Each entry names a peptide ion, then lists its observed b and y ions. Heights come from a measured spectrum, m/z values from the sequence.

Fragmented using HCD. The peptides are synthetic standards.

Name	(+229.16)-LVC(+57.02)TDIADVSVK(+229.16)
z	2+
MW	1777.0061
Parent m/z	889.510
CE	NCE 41
343.25, int 999 b1
376.28, int 629 y1
442.32, int 440 b2
475.34, int 210 y2
562.38, int 350 y3
602.35, int 210 b3
661.44, int 360 y4
703.40, int 70 b4
776.47, int 100 y5
818.43, int 829 b5
847.51, int 130 y6
931.51, int 140 b6
960.59, int 80 y7
1002.55, int 90 b7
1075.62, int 30 y8
1117.58, int 350 b8
1176.67, int 20 y9
1216.64, int 50 b9
1303.68, int 30 b10
1336.70, int 30 y10
1435.77, int 20 y11

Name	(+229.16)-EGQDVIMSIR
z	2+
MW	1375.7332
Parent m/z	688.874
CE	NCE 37
175.12, int 709 y1
288.20, int 90 y2
359.21, int 260 b1
375.24, int 70 y3
416.23, int 70 b2
506.28, int 100 y4
544.29, int 140 b3
619.36, int 110 y5
659.32, int 999 b4
718.43, int 629 y6
758.39, int 709 b5
833.45, int 100 y7
871.47, int 460 b6
961.51, int 30 y8
1002.51, int 220 b7
1018.53, int 390 y9
1089.54, int 170 b8

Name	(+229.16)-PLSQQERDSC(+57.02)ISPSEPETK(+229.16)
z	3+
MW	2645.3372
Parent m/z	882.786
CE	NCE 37
327.22, int 20 b1
352.21, int 110 y4++
376.28, int 280 y1
440.31, int 170 b2
477.32, int 370 y2
508.78, int 60 y7++
527.34, int 90 b3
534.80, int 50 b7++
592.32, int 180 b8++
606.37, int 70 y3
635.83, int 40 b9++
655.40, int 70 b4
703.42, int 999 y4
715.85, int 170 b10++
772.39, int 90 b11++
783.46, int 80 b5
815.91, int 190 b12++
832.46, int 90 y5
867.93, int 60 y13++
907.95, int 60 b14++
912.50, int 90 b6
919.49, int 70 y6
972.47, int 160 b15++
996.48, int 20 y15++
1016.55, int 250 y7
1060.51, int 30 y16++
1085.52, int 30 b17++
1103.58, int 130 y8
1104.03, int 60 y17++
1136.04, int 20 b18++
1160.57, int 30 y18++
1183.63, int 20 b8
1216.66, int 20 y9
1463.72, int 20 y11
1630.81, int 10 b12

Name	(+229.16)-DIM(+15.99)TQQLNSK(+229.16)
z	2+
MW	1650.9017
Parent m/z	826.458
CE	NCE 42
345.20, int 999 b1
376.28, int 240 y1
458.28, int 290 b2
463.31, int 250 y2
577.35, int 230 y3
605.32, int 40 b3
690.43, int 140 y4
706.36, int 10 b4
818.49, int 70 y5
834.42, int 10 b5
946.55, int 90 y6
1047.60, int 40 y7